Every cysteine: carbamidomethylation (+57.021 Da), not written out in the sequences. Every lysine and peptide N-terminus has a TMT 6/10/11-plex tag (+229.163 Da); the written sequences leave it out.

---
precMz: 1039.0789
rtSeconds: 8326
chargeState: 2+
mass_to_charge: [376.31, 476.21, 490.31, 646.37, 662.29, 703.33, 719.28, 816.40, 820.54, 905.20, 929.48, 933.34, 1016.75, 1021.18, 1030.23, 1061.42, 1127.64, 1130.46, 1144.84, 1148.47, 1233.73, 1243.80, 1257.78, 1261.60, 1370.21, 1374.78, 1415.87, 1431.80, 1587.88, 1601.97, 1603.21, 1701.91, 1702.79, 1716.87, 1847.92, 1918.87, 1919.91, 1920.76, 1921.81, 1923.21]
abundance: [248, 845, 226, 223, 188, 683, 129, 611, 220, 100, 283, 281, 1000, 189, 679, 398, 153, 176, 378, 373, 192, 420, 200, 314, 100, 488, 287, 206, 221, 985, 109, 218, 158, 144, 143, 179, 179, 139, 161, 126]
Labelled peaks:
| m/z | ion |
|---|---|
| 376.31 | y(1) |
| 490.31 | y(2) |
| 646.37 | y(4) |
| 703.33 | y(5) |
| 816.40 | y(6) |
| 929.48 | y(7) |
| 1016.75 | y(8) |
| 1144.84 | y(9) |
| 1257.78 | y(10) |
| 1415.87 | y(12) |
| 1601.97 | y(13) |
| 1716.87 | y(14) |
| 476.21 | b(2) |
| 662.29 | b(3) |
| 719.28 | b(4) |
| 820.54 | b(5) |
| 933.34 | b(6) |
| 1061.42 | b(7) |
| 1148.47 | b(8) |
| 1261.60 | b(9) |
| 1374.78 | b(10) |
| 1431.80 | b(11) |
| 1587.88 | b(13) |
| 1701.91 | b(14) |
| 1127.64 | y(9)-NH3 |
| 1130.46 | b(8)-H2O |
| 1233.73 | a(9) |
| 1030.23 | precursor-H2O++ |
| 1702.79 | b(14) iso1 |
First choice: MDWGTLQSILGGVNK - 0.99
Molecular formula: C87[13C]8H155N21[15N]2O26S | Precursor error: -0.5 ppm | Explained intensity: 85%

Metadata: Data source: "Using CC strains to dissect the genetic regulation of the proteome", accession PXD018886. The biological source of the sample is Mus musculus. The sample: material: liver; strain: Collaborative Cross inbred strains (mixed); mixed: 10 Collaborative Cross mice of both sexes plus pooled reference channel. Digestion enzyme: trypsin. Fragment spectra were generated by CID and measured on Orbitrap Fusion Lumos. Low-resolution MS/MS; allow 0.5 m/z on fragment masses.